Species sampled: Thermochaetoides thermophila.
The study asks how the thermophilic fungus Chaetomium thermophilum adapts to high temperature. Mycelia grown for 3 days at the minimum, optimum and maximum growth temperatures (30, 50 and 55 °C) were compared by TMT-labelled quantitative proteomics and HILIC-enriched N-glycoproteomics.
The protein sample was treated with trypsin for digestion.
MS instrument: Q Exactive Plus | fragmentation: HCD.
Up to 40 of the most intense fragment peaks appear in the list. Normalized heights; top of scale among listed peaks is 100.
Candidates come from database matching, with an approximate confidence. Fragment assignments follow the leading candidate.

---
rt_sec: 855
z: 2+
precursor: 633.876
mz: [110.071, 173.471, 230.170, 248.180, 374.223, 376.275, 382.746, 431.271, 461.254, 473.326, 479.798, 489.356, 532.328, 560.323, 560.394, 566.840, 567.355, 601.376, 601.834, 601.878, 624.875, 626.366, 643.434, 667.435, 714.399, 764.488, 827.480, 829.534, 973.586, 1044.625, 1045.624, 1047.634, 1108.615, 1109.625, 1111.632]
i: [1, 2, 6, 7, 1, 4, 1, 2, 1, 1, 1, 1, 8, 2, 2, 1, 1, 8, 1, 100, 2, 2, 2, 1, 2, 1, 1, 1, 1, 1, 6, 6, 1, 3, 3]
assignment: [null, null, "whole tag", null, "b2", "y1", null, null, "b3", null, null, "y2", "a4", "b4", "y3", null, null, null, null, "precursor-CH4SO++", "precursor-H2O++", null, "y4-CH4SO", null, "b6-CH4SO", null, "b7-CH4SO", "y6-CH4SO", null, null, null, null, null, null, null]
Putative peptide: (tmt)-GSSVM(ox)ALK(tmt) 90%
Modifications: a TMT 6/10/11-plex tag on the N-terminus, oxidation on M5 and a TMT 6/10/11-plex tag on K8
Chemical formula: C49[13C]8H101N11[15N]2O16S
Calculated monoisotopic mass: 1265.7419 Da
Matched intensity: 71%
Bonds covered: 6 of 7
Organism: Chaetomium thermophilum
Neutral mass: 1265.737 Da
Residues whose order the peaks leave open: G1-S2